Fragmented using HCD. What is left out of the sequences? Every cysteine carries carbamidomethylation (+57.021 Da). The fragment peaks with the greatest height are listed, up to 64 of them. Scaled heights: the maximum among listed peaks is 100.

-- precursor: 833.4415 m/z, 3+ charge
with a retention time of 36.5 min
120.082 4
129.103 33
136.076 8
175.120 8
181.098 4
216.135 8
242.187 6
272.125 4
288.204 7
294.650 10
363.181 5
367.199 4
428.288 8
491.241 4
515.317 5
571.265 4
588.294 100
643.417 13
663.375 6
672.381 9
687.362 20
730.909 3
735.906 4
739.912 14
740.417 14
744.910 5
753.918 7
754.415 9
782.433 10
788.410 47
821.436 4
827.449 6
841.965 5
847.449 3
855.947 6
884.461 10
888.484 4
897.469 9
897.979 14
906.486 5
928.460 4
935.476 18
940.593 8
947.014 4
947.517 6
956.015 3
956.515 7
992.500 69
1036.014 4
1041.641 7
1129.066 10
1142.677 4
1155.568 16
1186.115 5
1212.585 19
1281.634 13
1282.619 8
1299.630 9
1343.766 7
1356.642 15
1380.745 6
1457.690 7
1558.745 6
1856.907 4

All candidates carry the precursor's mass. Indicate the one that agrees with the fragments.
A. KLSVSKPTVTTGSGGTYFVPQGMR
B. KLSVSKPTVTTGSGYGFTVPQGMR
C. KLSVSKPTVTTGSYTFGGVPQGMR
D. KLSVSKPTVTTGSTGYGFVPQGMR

Choose B, KLSVSKPTVTTGSGYGFTVPQGMR.

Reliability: 99%
Assigned peaks:
175.120 y1
363.181 y3
491.241 y4
588.294 y5
294.650 y5++
687.362 y6
788.410 y7
935.476 y8
992.500 y9
1155.568 y10
1212.585 y11
1299.630 y12
1356.642 y13
1457.690 y14
1558.745 y15
928.460 y18++
1036.014 y20++
1129.066 y22++
242.187 b2
428.288 b4
515.317 b5
643.417 b6
940.593 b9
1041.641 b10
1142.677 b11
1343.766 b14
672.381 b14++
753.918 b15++
782.433 b16++
855.947 b17++
906.486 b18++
956.015 b19++
571.265 y5-NH3
663.375 b14-H2O++
744.910 b15-H2O++
847.449 b17-NH3++
897.469 b18-H2O++
897.979 b18-NH3++
947.014 b19-H2O++
947.517 b19-NH3++
827.449 precursor-H2O+++
216.135 int(SK)
120.082 immonium F
136.076 immonium Y
754.415 b15++ iso1
956.515 b19++ iso1